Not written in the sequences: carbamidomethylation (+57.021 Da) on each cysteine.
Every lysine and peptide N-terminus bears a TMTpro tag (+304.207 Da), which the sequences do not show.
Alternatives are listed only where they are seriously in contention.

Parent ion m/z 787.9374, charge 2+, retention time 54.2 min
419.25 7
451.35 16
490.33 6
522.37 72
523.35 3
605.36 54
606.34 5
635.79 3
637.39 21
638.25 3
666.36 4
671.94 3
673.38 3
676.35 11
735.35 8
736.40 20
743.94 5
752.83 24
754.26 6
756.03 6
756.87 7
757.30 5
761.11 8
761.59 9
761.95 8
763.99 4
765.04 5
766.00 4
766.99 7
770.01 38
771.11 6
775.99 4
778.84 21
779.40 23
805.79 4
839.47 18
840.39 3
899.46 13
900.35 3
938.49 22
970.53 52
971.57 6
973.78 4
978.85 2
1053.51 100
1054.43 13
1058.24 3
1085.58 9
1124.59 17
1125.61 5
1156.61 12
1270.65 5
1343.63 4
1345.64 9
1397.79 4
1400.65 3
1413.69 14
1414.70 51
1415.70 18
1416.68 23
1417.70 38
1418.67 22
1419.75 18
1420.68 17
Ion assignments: y1+ +K = 451.35, y2+ +A = 522.37, y3+ +D = 637.39, y4+ +V = 736.40, y5+ +Y = 899.46, y6+ +A = 970.53, y7+ +D = 1085.58, y8+ +A = 1156.61, b1+ +N = 419.25, b2+ +A = 490.33, b3+ +D = 605.36, b4+ +A = 676.35, b5+ +Y = 839.47, b6+ +V = 938.49, b7+ +D = 1053.51, b8+ +A = 1124.59, precursor-H2O++ = 778.84, y2+ isotope = 523.35, b3+ isotope = 606.34, y3+ isotope = 638.25, b5+ isotope = 840.39, y5+ isotope = 900.35, y6+ isotope = 971.57, b7+ isotope = 1054.43, b8+ isotope = 1125.61
Plausible peptides:
1) NADAYVDAK [0.99]
Mods: only the fixed ones | Chemical formula: C57[13C]14H113N13[15N]4O22 | Mass error: +0.3 ppm | Bond coverage: 8 of 8 | Protein match: Cell division initiation protein (KY5_5750, A0A291QGS6) | Residues: 174-182 | Neutral mass: 1573.860 Da

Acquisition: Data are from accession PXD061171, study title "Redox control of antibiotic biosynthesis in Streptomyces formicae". The sample was obtained from Streptomyces formicae. Conditions of this sample: material: whole-cell biomass; medium: SFM agar; time: 5 days growth. enzyme=trypsin. The mass spectrometer used was Orbitrap Eclipse, with CID as the fragmentation method. Fragment masses are of low resolution, good to about 0.5 m/z.